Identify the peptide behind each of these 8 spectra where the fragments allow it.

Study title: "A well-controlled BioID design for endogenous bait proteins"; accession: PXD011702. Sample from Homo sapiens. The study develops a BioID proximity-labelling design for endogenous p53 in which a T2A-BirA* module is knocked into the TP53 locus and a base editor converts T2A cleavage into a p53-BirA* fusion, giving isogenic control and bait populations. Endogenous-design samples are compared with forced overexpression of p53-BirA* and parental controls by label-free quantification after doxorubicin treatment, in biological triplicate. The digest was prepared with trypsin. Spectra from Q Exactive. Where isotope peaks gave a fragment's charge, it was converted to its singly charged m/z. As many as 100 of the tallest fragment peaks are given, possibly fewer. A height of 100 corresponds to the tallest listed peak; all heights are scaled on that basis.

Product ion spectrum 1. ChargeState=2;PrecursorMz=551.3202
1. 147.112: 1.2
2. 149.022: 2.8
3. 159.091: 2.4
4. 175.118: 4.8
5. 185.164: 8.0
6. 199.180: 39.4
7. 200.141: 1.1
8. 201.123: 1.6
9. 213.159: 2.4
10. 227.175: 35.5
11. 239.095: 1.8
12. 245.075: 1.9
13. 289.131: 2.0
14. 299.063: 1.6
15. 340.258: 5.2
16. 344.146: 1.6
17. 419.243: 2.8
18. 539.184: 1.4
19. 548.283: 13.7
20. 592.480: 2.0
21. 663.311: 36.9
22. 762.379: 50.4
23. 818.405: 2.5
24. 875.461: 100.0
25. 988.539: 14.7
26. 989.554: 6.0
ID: LIIDLSNWK
Confidence: 65%
Annotated peaks: 147.11 y1; 762.38 y6; 875.46 y7; 988.54 y8; 227.18 b2; 340.26 b3; 199.18 a2; 201.12 internal-LS; 159.09 W immonium

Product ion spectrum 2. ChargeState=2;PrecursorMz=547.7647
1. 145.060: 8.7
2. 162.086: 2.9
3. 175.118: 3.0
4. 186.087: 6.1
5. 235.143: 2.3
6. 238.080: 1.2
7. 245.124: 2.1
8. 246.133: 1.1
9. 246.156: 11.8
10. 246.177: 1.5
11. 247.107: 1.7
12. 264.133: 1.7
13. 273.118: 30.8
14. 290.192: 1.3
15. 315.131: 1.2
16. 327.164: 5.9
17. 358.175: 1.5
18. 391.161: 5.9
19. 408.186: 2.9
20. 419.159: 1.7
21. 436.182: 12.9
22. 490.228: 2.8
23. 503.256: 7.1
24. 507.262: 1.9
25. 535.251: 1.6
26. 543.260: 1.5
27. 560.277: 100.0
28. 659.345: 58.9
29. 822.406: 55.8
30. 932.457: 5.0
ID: no peptide assigned

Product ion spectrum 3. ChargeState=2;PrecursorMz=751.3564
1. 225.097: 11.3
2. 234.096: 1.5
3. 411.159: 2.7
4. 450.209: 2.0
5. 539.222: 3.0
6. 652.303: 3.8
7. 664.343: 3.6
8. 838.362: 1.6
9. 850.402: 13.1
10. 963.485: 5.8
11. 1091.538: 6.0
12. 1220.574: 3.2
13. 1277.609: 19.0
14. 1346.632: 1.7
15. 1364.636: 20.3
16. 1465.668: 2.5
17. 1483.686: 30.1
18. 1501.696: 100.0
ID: no peptide assigned

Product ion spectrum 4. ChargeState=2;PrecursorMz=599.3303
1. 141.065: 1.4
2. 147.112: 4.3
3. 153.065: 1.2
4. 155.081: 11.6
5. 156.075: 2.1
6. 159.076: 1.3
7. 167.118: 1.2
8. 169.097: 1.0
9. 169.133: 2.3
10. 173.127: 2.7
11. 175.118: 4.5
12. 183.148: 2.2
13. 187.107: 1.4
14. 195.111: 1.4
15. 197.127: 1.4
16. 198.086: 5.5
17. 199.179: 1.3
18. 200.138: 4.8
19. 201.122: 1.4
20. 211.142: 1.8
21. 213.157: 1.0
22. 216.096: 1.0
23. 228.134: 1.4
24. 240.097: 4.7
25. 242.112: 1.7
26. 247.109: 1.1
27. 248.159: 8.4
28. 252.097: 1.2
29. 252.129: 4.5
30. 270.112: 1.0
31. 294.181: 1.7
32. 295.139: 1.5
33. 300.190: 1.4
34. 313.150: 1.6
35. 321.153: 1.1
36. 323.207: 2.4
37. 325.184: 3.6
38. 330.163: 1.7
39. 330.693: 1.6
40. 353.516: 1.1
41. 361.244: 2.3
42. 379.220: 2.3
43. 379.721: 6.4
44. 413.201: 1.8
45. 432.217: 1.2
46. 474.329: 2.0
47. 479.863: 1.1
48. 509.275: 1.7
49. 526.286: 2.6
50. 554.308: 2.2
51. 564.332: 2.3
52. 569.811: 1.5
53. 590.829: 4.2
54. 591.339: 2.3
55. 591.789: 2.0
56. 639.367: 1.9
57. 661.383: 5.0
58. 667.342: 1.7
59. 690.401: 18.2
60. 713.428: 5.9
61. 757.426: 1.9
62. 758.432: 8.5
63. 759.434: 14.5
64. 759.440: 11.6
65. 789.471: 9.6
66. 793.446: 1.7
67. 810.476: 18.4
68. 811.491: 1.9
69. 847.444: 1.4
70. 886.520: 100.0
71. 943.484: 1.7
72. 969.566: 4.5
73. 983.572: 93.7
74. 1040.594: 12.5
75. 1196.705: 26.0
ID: not identified

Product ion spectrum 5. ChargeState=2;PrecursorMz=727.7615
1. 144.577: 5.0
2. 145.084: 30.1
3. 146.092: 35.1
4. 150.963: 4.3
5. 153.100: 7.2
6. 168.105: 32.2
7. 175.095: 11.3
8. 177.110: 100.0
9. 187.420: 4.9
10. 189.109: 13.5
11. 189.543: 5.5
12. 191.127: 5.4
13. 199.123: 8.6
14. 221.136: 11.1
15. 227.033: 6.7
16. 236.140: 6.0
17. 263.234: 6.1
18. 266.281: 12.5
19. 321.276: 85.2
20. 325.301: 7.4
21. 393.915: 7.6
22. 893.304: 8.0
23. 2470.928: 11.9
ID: unassigned

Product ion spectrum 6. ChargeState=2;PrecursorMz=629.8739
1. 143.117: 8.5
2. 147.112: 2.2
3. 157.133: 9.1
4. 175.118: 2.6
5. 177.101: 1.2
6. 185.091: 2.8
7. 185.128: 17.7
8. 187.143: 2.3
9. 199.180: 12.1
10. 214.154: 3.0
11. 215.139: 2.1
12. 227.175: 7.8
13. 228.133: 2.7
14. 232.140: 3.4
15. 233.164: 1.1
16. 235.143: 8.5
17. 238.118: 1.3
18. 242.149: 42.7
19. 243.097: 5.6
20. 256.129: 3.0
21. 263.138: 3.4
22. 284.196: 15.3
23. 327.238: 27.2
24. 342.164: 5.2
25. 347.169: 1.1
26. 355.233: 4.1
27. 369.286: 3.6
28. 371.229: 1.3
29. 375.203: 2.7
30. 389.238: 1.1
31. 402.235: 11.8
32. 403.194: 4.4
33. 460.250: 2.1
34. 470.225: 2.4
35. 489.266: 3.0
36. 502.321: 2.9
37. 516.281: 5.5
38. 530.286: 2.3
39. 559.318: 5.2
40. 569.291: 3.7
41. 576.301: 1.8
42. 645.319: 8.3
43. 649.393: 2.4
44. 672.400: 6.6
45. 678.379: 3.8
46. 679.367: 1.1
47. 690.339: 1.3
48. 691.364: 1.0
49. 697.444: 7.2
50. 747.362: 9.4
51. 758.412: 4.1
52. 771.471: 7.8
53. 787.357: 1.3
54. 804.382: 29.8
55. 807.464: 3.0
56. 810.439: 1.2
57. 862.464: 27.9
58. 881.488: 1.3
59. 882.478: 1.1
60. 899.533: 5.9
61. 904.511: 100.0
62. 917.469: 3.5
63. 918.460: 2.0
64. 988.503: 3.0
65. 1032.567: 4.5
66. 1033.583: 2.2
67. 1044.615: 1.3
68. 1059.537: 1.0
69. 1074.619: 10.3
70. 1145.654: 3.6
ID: IIGIPSPSSLFK
Confidence: 75%
Annotated peaks: 147.11 y1; 678.38 y6; 862.46 y8; 1032.57 y10; 1145.65 y11; 227.18 b2; 284.20 b3; 199.18 a2

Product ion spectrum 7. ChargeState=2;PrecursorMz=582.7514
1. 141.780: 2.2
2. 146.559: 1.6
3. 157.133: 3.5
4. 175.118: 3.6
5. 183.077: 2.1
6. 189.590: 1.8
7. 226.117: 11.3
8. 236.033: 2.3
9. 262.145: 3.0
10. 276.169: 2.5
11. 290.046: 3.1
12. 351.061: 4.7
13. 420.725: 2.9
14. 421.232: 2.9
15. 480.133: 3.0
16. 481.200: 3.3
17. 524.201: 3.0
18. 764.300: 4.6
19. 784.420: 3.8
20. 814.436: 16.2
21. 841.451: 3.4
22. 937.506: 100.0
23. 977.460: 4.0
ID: none found

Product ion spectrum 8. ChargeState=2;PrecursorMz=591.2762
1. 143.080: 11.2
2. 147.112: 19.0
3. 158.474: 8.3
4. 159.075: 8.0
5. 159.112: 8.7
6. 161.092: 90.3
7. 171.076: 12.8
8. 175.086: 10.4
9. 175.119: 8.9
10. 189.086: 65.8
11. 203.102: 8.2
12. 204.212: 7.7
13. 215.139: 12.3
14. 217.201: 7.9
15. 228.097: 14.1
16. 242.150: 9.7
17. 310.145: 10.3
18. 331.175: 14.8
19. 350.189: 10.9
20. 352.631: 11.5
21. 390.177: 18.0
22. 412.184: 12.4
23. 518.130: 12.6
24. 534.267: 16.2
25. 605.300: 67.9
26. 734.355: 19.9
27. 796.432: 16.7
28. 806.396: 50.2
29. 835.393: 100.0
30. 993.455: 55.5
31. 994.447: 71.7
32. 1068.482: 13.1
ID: unidentified